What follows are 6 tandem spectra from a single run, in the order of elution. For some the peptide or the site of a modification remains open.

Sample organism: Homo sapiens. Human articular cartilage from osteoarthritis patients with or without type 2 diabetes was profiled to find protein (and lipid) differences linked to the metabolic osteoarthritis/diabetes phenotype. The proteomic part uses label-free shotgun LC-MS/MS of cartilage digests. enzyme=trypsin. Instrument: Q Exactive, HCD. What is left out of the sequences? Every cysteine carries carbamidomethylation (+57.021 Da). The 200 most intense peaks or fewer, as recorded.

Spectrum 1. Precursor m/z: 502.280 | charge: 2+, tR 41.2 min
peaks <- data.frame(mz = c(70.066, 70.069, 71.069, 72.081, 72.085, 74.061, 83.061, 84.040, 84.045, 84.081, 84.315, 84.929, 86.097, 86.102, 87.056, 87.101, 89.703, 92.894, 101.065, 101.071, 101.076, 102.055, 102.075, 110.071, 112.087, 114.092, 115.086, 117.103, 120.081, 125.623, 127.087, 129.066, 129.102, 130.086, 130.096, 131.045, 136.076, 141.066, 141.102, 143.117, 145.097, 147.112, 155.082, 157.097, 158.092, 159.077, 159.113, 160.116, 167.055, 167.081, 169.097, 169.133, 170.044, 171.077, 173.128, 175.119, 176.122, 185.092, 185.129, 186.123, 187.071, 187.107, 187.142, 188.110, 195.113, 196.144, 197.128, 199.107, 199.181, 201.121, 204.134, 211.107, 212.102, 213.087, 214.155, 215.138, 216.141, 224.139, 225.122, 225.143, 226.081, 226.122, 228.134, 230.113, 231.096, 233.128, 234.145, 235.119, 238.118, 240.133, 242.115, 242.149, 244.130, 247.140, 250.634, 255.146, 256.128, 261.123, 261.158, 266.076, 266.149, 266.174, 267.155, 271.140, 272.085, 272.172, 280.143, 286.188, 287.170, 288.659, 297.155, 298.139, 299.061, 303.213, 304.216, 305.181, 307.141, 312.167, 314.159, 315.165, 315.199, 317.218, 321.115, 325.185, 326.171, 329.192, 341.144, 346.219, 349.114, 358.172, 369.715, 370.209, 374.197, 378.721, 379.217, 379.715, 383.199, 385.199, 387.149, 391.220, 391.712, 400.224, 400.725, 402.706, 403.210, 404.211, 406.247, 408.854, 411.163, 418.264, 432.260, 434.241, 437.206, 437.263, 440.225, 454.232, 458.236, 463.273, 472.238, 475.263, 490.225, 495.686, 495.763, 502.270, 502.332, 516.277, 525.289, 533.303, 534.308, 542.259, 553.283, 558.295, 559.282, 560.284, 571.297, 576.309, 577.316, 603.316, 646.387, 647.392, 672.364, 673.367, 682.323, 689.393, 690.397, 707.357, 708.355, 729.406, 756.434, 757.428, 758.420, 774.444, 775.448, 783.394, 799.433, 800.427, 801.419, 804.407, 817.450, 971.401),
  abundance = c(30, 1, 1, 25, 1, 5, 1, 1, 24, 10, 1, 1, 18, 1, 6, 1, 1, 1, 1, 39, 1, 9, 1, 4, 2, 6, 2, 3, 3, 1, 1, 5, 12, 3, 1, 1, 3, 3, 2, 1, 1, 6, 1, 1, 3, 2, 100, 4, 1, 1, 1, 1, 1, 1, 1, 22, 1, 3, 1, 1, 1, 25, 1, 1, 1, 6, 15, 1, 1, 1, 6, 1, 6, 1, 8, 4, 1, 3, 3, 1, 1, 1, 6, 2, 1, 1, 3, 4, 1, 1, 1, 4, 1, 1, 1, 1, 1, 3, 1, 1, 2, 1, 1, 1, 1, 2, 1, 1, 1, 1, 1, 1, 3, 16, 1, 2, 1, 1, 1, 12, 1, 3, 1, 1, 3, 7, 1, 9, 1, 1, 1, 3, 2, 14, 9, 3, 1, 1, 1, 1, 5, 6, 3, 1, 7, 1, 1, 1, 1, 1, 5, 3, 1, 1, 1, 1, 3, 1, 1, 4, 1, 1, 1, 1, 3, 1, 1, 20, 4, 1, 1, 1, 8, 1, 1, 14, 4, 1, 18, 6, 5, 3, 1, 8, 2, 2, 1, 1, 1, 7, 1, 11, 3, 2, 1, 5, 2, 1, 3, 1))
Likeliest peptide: SVQLTEK[+43.0058]R [highly likely]
Matched peaks: 72.081 (imm V); 74.061 (imm T); 84.045 (imm E-H2O); 86.097 (imm L/I); 87.101 (imm L/I 13C); 101.071 (imm Q); 102.055 (imm E); 102.075 (imm Q 13C); 112.087 (imm R-NH3); 158.092 (y1-NH3); 159.113 (a2); 160.116 (a2 13C); 169.097 (b2-H2O); 175.119 (y1); 176.122 (y1 13C); 187.107 (b2); 187.142 (int. LT-CO); 188.110 (b2 13C); 197.128 (int. LT-H2O); 213.087 (int. TE-H2O); 214.155 (int. QL-CO); 215.138 (int. LT); 216.141 (int. LT 13C); 228.134 (int. VQ); 231.096 (int. TE); 242.149 (int. QL); 280.143 (y4-NH3 2+); 287.170 (a3); 288.659 (y4 2+); 297.155 (b3-H2O); 298.139 (b3-NH3); 315.165 (b3); 329.192 (y2-NH3); 346.219 (y2); 400.224 (y6-H2O 2+); 400.725 (y6-H2O 2+ 13C); 458.236 (y3-NH3); 472.238 (int. QLTE); 475.263 (y3); 558.295 (y4-H2O); 559.282 (y4-NH3); 560.284 (y4-NH3 13C); 576.309 (y4); 577.316 (y4 13C); 672.364 (y5-NH3); 673.367 (y5-NH3 13C); 689.393 (y5); 690.397 (y5 13C); 799.433 (y6-H2O); 800.427 (y6-NH3); 817.450 (y6)

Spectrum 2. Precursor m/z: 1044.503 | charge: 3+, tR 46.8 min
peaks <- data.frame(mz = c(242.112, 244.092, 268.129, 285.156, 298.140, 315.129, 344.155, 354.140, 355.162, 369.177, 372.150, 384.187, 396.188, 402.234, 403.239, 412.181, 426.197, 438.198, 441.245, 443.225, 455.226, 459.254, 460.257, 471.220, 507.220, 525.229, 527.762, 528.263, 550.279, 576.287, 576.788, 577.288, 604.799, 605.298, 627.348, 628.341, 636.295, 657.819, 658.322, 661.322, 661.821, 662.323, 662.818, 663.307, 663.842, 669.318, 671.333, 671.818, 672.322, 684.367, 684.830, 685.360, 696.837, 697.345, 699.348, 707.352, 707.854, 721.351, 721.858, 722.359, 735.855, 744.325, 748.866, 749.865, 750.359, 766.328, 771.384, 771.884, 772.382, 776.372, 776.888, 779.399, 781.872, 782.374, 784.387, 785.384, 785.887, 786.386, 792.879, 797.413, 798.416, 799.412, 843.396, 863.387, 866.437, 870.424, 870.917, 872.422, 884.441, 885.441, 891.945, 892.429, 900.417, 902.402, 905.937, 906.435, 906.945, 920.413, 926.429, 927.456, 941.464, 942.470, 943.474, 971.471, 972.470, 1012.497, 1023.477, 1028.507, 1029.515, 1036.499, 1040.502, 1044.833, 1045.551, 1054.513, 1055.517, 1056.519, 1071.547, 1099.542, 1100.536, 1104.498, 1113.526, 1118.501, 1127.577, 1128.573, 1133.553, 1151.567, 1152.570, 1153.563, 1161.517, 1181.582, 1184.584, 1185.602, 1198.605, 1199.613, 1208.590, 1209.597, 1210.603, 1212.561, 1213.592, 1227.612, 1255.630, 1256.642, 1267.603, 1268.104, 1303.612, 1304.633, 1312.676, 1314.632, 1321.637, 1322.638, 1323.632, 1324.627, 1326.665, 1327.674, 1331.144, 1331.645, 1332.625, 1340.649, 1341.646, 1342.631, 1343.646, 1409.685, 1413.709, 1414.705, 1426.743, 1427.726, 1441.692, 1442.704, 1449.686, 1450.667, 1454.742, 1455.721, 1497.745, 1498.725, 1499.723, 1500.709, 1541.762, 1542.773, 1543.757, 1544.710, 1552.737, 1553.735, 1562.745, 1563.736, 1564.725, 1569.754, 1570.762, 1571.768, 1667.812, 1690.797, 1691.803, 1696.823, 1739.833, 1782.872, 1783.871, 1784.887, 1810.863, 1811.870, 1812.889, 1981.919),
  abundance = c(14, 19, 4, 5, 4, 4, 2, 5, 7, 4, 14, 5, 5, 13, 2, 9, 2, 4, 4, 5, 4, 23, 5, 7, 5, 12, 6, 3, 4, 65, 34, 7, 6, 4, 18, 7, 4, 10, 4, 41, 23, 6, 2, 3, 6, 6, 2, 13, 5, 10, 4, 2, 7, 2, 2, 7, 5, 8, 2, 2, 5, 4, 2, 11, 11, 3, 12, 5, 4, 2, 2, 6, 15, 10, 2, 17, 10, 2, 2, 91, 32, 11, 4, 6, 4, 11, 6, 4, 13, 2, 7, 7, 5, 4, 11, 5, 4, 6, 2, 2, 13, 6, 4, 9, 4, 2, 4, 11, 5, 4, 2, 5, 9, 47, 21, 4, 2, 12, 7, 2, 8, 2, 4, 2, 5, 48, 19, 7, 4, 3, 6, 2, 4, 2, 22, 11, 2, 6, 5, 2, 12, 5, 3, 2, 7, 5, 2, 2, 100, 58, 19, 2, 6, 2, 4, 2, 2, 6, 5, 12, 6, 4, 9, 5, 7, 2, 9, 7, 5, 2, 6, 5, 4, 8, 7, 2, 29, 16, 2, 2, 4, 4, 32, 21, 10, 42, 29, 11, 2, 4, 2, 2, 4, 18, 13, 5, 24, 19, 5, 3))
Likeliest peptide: DGAAGVKGDRGETGAVGAP[+15.9949]GAP[+15.9949]GPP[+15.9949]GSP[+15.9949]GPAGPTGK [highly likely]
Matched peaks: 242.112 (int. GAP[+15.9949]); 244.092 (b3); 268.129 (int. P[+15.9949]GP); 285.156 (int. GAVG); 315.129 (b4); 344.155 (a5); 354.140 (b5-H2O); 355.162 (int. P[+15.9949]GAP[+15.9949]); 372.150 (b5); 396.188 (int. P[+15.9949]GPAG); 402.234 (y4); 403.239 (y4 13C); 412.181 (int. P[+15.9949]GAP[+15.9949]G); 438.198 (int. P[+15.9949]GPP[+15.9949]G); 441.245 (y5-H2O); 443.225 (a6); 455.226 (b10-H2O 2+); 459.254 (y5); 460.257 (y5 13C); 471.220 (b6); 525.229 (int. P[+15.9949]GPP[+15.9949]GS); 527.762 (y12 2+); 528.263 (y12 2+ 13C); 576.287 (y13 2+); 576.788 (y13 2+ 13C); 577.288 (y13 2+ 13C2); 604.799 (y14 2+); 605.298 (y14 2+ 13C); 627.348 (y7); 636.295 (b14 2+); 661.322 (y15 2+); 661.821 (y15 2+ 13C); 662.323 (y15 2+ 13C2); 663.307 (b15-NH3 2+); 671.818 (b15 2+); 672.322 (b15 2+ 13C); 684.367 (y8); 696.837 (y16 2+); 697.345 (y16 2+ 13C); 721.351 (b16 2+); 721.858 (b16 2+ 13C); 722.359 (b16 2+ 13C2); 749.865 (b17 2+); 776.372 (b18-H2O 2+); 779.399 (y9-H2O); 781.872 (y18 2+); 782.374 (y18 2+ 13C); 785.384 (b18 2+); 785.887 (b18 2+ 13C); 786.386 (b18 2+ 13C2); 797.413 (y9); 798.416 (y9 13C); 799.412 (y9 13C2); 866.437 (y10-H2O); 870.424 (b20 2+); 884.441 (y10); 885.441 (y10 13C); 905.937 (b21 2+); 906.435 (b21 2+ 13C); 927.456 (b10); 941.464 (y11); 942.470 (y11 13C); 943.474 (y11 13C2); 1036.499 (y12-H2O); 1054.513 (y12); 1055.517 (y12 13C); 1056.519 (y12 13C2); 1113.526 (b12); 1133.553 (y13-H2O); 1151.567 (y13); 1152.570 (y13 13C); 1208.590 (y14); 1209.597 (y14 13C); 1210.603 (y14 13C2); 1303.612 (y15-H2O); 1314.632 (a15); 1321.637 (y15); 1322.638 (y15 13C); 1323.632 (y15 13C2); 1324.627 (y15 13C3); 1331.144 (y30 2+); 1331.645 (y30 2+ 13C); 1342.631 (b15); 1343.646 (b15 13C); 1413.709 (a16); 1414.705 (a16 13C); 1441.692 (b16); 1442.704 (b16 13C); 1449.686 (y17); 1498.725 (b17); 1499.723 (b17 13C); 1541.762 (a18); 1542.773 (a18 13C); 1552.737 (b18-NH3); 1553.735 (b18-NH3 13C); 1562.745 (y18); 1563.736 (y18 13C); 1569.754 (b18); 1570.762 (b18 13C); 1571.768 (b18 13C2); 1690.797 (y20); 1691.803 (y20 13C); 1739.833 (b20); 1782.872 (a21); 1783.871 (a21 13C); 1784.887 (a21 13C2); 1810.863 (b21); 1811.870 (b21 13C)

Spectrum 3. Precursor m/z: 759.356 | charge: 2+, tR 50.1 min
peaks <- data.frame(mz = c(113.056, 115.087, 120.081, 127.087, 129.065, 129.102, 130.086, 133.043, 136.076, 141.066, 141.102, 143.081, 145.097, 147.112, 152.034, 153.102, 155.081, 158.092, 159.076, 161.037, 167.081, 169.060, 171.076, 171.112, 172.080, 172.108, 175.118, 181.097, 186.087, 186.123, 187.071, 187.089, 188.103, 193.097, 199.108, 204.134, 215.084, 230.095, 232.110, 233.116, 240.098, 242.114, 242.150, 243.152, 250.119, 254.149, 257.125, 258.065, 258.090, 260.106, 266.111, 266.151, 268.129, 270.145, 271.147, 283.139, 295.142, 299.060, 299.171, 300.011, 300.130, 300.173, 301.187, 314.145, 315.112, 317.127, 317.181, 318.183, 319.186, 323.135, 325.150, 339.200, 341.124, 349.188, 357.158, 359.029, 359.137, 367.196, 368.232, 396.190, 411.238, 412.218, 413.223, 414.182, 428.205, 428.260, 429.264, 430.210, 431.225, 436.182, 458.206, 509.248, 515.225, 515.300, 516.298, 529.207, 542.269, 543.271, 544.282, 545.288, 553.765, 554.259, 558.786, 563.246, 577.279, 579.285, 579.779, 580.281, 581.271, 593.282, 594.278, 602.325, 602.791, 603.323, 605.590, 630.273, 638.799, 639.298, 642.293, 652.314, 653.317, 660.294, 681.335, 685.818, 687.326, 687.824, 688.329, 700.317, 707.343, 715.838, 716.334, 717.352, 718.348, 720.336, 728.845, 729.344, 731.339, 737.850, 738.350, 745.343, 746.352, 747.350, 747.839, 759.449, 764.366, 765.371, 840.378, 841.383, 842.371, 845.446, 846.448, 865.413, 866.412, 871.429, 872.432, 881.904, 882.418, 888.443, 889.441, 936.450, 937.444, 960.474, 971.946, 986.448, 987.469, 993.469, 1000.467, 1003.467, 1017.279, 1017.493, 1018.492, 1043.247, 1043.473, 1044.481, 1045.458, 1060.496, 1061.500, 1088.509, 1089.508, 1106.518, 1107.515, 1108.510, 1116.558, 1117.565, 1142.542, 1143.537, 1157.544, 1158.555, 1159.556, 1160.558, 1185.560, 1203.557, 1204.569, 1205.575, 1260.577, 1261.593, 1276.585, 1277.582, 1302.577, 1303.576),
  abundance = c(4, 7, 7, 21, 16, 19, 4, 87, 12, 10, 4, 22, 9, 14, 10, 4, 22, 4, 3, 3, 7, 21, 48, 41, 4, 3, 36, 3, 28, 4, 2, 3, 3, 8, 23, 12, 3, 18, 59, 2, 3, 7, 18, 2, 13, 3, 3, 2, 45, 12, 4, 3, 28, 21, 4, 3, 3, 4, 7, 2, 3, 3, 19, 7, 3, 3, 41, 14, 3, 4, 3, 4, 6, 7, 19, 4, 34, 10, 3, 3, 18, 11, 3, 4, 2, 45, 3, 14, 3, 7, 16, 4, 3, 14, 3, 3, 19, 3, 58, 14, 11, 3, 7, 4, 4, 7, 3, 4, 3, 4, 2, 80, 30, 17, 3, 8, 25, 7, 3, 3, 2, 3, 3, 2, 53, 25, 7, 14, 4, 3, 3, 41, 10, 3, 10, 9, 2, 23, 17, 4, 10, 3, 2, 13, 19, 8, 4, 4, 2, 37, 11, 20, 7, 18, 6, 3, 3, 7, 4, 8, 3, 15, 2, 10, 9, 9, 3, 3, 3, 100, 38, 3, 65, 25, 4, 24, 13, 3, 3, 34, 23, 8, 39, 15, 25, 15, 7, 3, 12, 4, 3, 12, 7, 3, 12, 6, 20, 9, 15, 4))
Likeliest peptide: no peptide assigned

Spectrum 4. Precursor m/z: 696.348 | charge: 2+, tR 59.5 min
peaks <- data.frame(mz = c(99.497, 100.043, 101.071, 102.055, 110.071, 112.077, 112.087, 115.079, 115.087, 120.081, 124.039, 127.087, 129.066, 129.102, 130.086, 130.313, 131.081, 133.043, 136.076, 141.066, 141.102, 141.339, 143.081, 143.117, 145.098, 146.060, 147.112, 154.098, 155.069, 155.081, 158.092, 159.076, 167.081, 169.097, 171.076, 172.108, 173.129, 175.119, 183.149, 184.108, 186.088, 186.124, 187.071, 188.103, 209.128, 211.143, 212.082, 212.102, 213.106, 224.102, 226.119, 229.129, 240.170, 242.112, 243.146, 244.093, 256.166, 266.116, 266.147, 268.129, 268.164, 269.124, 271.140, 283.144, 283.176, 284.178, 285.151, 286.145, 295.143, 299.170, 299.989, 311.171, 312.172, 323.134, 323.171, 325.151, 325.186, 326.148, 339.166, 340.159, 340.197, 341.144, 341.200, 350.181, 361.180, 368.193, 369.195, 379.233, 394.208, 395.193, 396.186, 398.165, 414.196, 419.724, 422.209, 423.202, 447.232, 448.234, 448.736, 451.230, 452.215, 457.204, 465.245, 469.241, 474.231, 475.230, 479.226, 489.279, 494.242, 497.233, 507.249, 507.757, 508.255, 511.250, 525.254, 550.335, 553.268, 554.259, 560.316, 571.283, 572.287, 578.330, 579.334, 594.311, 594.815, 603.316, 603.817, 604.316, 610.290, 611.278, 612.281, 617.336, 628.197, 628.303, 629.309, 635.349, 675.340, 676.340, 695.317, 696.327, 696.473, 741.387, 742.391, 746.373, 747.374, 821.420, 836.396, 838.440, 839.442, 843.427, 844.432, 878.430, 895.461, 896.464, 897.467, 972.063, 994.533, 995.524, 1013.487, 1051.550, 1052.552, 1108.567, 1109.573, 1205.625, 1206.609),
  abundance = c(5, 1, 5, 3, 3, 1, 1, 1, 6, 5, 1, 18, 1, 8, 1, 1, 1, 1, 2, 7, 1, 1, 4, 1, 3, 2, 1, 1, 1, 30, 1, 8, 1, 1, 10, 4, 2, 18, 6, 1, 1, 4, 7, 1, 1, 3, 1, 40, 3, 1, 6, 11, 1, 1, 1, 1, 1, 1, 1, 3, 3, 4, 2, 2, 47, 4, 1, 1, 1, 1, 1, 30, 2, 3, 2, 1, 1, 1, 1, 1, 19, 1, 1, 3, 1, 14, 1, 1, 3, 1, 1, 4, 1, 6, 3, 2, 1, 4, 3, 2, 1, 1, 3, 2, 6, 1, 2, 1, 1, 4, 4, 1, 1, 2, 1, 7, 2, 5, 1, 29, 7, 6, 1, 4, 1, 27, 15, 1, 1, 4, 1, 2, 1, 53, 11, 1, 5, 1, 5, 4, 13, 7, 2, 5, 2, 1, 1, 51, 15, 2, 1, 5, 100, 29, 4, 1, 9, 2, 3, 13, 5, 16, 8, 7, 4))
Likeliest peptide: GEPGGVGPIGPP[+15.9949]GER [more likely than not]
Matched peaks: 102.055 (imm E); 112.087 (imm R-NH3); 127.087 (int. PG-CO); 143.081 (int. P[+15.9949]G-CO); 155.081 (int. PG); 158.092 (y1-NH3); 159.076 (a2); 171.076 (int. P[+15.9949]G); 175.119 (y1); 183.149 (int. PI-CO); 187.071 (b2); 211.143 (int. PI); 212.102 (int. PGG); 213.106 (int. PGG 13C); 266.116 (b3-H2O); 268.129 (int. GPP[+15.9949]); 268.164 (int. GPI); 271.140 (int. GGVG); 311.171 (int. PGGV); 312.172 (int. PGGV 13C); 323.134 (b4-H2O); 325.151 (int. GPP[+15.9949]G); 325.186 (int. GPIG); 341.144 (b4); 361.180 (y3); 368.193 (int. PGGVG); 369.195 (int. PGGVG 13C); 398.165 (b5); 419.724 (y8 2+); 448.234 (y9 2+); 448.736 (y9 2+ 13C); 457.204 (y4-NH3); 465.245 (int. PGGVGP); 469.241 (a6); 474.231 (y4); 475.230 (y4 13C); 479.226 (b6-H2O); 497.233 (b6); 553.268 (y5-H2O); 554.259 (b7); 571.283 (y5); 572.287 (y5 13C); 594.311 (y13-H2O 2+); 594.815 (y13-H2O 2+ 13C); 603.316 (y13 2+); 603.817 (y13 2+ 13C); 604.316 (y13 2+ 13C2); 610.290 (y6-H2O); 611.278 (y6-NH3); 612.281 (y6-NH3 13C); 628.303 (y6); 629.309 (y6 13C); 741.387 (y7); 742.391 (y7 13C); 821.420 (b10); 838.440 (y8); 839.442 (y8 13C); 878.430 (y9-NH3); 895.461 (y9); 896.464 (y9 13C); 897.467 (y9 13C2); 994.533 (y10); 1051.550 (y11); 1052.552 (y11 13C); 1108.567 (y12); 1109.573 (y12 13C); 1205.625 (y13)

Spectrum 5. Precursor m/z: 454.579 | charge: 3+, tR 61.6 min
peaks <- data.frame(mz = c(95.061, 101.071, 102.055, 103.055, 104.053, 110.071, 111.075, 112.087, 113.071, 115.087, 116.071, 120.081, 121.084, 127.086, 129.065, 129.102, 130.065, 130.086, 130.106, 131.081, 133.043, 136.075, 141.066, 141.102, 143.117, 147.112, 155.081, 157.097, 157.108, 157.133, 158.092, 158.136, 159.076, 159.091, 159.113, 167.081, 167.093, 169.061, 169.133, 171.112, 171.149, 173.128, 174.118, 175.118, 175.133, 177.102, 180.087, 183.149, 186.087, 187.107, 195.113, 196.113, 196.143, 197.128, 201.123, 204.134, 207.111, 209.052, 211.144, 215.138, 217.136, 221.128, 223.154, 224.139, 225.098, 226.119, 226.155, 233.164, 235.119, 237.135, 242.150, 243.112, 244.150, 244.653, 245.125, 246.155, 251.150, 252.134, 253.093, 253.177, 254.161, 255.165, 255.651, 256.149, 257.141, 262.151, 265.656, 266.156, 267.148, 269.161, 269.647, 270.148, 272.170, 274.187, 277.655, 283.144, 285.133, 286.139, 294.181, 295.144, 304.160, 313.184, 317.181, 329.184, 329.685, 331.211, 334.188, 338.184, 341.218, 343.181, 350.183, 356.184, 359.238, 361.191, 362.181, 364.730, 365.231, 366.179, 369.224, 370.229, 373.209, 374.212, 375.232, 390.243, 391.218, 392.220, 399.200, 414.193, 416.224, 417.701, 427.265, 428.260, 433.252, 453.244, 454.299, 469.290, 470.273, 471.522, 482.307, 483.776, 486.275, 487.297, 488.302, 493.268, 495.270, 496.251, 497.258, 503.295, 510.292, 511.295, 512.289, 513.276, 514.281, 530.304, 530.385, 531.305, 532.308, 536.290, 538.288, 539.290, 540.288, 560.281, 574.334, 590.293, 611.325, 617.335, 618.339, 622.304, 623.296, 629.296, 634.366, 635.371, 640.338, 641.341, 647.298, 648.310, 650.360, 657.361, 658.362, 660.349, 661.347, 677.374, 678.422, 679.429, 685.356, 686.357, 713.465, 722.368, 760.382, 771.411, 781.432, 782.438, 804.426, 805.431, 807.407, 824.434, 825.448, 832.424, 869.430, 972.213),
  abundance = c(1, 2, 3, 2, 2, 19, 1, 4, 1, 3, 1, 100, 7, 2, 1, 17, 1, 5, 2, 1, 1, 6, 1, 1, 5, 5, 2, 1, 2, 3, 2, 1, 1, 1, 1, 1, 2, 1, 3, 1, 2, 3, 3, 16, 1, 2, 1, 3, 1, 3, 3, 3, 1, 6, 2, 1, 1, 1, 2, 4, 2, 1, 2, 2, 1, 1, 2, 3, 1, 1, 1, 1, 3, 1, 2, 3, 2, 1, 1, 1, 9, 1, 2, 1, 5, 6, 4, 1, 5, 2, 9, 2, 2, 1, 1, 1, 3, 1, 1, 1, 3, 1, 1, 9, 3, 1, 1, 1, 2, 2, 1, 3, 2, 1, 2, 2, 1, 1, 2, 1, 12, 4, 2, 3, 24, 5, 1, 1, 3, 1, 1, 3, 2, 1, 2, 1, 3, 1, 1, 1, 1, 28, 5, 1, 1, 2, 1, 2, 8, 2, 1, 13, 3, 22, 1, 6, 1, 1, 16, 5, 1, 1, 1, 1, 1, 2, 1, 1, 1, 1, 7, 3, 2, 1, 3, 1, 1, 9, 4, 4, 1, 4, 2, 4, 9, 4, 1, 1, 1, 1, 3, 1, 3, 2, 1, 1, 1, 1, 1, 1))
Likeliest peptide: RPHFFFPK[+43.0058]SR [highly likely]
Matched peaks: 110.071 (imm H); 111.075 (imm H 13C); 112.087 (imm R-NH3); 120.081 (imm F); 121.084 (imm F 13C); 157.108 (y1-H2O); 158.092 (y1-NH3); 175.118 (y1); 187.107 (b3-H2O 2+); 196.113 (b3 2+); 235.119 (int. PH); 237.135 (b2-NH3); 245.125 (y2-NH3); 254.161 (b2); 255.165 (b2 13C); 257.141 (y4-NH3 2+); 262.151 (y2); 265.656 (y4 2+); 266.156 (y4 2+ 13C); 267.148 (int. FF-CO); 269.161 (int. PK[+43.0058]); 269.647 (b4 2+); 270.148 (b4 2+ 13C); 285.133 (int. HF); 286.139 (int. HF 13C); 295.144 (int. FF); 343.181 (b5 2+); 373.209 (b3-H2O); 374.212 (b3-H2O 13C); 391.218 (b3); 392.220 (b3 13C); 416.224 (y3-NH3); 433.252 (y3); 510.292 (a4); 511.295 (a4 13C); 512.289 (y4-H2O); 513.276 (y4-NH3); 514.281 (y4-NH3 13C); 530.304 (y4); 531.305 (y4 13C); 532.308 (y4 13C2); 538.288 (b4); 539.290 (b4 13C); 657.361 (a5); 658.362 (a5 13C); 660.349 (y5-NH3); 661.347 (y5-NH3 13C); 677.374 (y5); 685.356 (b5); 686.357 (b5 13C); 804.426 (a6); 805.431 (a6 13C); 807.407 (y6-NH3); 824.434 (y6); 832.424 (b6)

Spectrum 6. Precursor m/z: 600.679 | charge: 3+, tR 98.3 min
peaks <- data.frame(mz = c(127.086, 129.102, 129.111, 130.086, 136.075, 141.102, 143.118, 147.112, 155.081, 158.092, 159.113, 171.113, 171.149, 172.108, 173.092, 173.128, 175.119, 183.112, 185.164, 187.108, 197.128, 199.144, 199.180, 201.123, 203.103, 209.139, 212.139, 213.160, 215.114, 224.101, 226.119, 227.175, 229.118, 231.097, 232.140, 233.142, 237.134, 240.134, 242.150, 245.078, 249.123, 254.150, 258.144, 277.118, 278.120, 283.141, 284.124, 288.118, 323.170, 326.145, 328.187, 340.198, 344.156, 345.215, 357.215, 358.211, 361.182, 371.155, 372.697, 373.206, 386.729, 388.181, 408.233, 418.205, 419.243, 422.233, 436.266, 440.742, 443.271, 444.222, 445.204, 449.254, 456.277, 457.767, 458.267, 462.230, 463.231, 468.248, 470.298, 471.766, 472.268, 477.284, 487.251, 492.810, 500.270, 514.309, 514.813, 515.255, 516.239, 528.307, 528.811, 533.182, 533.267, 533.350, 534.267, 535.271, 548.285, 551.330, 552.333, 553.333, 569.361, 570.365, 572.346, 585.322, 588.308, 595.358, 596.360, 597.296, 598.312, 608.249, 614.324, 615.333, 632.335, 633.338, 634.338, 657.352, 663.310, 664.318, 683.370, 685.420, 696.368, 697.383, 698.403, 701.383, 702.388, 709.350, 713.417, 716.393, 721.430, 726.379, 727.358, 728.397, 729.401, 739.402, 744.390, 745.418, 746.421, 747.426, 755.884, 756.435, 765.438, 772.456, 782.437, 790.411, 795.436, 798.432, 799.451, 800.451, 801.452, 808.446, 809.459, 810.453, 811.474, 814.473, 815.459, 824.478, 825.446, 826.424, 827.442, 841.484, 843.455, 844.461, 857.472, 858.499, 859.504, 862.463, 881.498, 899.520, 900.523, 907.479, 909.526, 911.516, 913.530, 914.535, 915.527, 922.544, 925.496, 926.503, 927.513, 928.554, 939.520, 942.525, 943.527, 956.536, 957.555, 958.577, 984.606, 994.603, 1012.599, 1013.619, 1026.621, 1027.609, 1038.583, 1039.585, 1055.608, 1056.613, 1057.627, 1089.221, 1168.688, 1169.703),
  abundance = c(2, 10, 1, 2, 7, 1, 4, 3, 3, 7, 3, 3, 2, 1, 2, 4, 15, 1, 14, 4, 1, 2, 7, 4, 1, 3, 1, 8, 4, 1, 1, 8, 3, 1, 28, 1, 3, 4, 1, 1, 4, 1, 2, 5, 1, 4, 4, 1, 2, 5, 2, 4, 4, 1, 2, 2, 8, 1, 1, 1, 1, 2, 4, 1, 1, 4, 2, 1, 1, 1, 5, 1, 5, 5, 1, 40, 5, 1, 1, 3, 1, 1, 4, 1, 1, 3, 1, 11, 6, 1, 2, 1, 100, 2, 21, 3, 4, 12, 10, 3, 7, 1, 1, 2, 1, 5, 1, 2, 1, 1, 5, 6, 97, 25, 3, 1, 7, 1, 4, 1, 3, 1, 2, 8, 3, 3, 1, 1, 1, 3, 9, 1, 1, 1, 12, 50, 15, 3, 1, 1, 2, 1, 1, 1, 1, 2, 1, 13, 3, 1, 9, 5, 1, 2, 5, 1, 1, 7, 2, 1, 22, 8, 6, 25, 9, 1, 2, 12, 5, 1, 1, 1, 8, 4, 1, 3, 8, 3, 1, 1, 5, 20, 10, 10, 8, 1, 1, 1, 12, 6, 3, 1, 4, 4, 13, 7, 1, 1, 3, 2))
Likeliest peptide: VSK[+43.0058]EKEVVLLVATEGR [highly likely]
Matched peaks: 143.118 (int. VA-CO); 155.081 (int. AT-H2O); 158.092 (y1-NH3); 159.113 (a2); 171.113 (int. VA); 171.149 (int. VV-CO); 173.092 (int. AT); 175.119 (y1); 185.164 (int. VL-CO); 187.108 (b2); 199.144 (int. VV); 199.180 (int. LL-CO); 201.123 (int. EV-CO); 203.103 (int. TE-CO); 213.160 (int. VL); 215.114 (y2-NH3); 227.175 (int. LL); 229.118 (int. EV); 231.097 (int. TE); 232.140 (y2); 233.142 (y2 13C); 240.134 (int. EK-H2O); 258.144 (int. EK); 288.118 (int. TEG); 328.187 (int. EVV); 340.198 (b3-H2O); 344.156 (y3-NH3); 357.215 (int. KEV); 358.211 (b3); 361.182 (y3); 372.697 (b6 2+); 388.181 (int. SK[+43.0058]E); 422.233 (b7 2+); 444.222 (y4-H2O); 445.204 (y4-NH3); 462.230 (y4); 463.231 (y4 13C); 471.766 (b8 2+); 472.268 (b8 2+ 13C); 487.251 (b4); 515.255 (y5-H2O); 516.239 (y5-NH3); 528.307 (b9 2+); 528.811 (b9 2+ 13C); 533.267 (y5); 534.267 (y5 13C); 535.271 (y5 13C2); 598.312 (b5-NH3); 614.324 (y6-H2O); 632.335 (y6); 633.338 (y6 13C); 634.338 (y6 13C2); 716.393 (a6); 726.379 (b6-H2O); 727.358 (b6-NH3); 728.397 (y7-NH3); 729.401 (y7-NH3 13C); 744.390 (b6); 745.418 (y7); 746.421 (y7 13C); 747.426 (y7 13C2); 815.459 (a7); 825.446 (b7-H2O); 826.424 (b7-NH3); 841.484 (y8-NH3); 843.455 (b7); 844.461 (b7 13C); 858.499 (y8); 859.504 (y8 13C); 914.535 (a8); 925.496 (b8-NH3); 926.503 (b8-NH3 13C); 927.513 (b8-NH3 13C2); 942.525 (b8); 943.527 (b8 13C); 1027.609 (a9); 1038.583 (b9-NH3); 1039.585 (b9-NH3 13C); 1055.608 (b9); 1056.613 (b9 13C); 1168.688 (b10)